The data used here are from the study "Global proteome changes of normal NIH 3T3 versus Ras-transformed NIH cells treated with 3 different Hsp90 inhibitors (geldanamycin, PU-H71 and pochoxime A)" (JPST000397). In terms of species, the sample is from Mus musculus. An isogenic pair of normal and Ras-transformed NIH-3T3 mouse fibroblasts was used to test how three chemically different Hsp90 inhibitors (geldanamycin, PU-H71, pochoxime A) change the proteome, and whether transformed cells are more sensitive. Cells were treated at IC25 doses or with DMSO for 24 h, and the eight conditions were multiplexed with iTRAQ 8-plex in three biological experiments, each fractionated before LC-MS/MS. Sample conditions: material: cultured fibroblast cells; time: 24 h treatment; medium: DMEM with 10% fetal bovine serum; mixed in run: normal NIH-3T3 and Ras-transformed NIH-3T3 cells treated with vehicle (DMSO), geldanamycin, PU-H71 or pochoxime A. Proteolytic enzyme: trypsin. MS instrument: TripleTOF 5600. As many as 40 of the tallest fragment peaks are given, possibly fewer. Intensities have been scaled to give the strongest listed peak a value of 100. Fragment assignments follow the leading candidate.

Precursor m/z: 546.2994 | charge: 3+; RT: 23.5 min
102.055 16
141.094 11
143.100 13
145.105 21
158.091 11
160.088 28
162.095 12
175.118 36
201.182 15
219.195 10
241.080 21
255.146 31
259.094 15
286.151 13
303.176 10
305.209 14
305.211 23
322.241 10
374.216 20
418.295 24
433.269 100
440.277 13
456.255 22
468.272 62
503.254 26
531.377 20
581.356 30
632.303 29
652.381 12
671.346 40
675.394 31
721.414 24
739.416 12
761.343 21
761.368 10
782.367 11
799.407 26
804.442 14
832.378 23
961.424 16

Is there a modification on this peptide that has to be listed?
Yes, the peptide is modified: an iTRAQ 8-plex tag on the N-terminus.

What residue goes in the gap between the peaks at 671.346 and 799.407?
The distance between the peaks is 128.061, which fits the residue mass of glutamine (Q), 128.059.

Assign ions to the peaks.
158.09,y1-NH3
175.12,y1
255.15,y2-NH3
305.21,whole tag
440.28,a1
456.26,y4
468.27,b1
581.36,b2
671.35,y7
721.41,b4-H2O
739.42,b4
782.37,y8-NH3
799.41,y8

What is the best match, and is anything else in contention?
{"(itraq8)-YIASVQGSAPSPR": 0.99}